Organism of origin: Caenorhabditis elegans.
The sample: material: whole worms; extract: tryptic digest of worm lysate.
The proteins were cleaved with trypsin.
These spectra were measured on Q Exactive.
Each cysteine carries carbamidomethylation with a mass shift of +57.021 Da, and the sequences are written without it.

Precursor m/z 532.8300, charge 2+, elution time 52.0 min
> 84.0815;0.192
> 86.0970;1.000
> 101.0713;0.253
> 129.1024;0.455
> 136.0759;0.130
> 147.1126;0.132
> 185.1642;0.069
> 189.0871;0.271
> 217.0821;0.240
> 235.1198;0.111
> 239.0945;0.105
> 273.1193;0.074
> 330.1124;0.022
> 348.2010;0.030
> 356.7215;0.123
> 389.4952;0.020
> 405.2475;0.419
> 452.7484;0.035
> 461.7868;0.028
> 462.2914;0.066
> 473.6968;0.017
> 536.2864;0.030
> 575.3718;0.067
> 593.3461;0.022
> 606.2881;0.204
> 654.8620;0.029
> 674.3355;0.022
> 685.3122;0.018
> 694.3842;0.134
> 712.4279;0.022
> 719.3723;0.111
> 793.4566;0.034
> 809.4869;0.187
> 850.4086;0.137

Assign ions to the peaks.
86.0970 imm. L/I, 129.1024 y1-18, 405.2475 y7^2, 84.0815 imm. K-17, 809.4869 y7, 147.1126 y1, 356.7215 y6^2, 235.1198 int. PH, 575.3718 y5, 462.2914 y4, 348.2010 int. LPH, 461.7868 y8^2, 712.4279 y6

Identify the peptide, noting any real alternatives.
AALPHIITTK (near certain)

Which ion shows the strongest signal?
m/z 86.0970: imm. L/I, the immonium ion of leucine or isoleucine.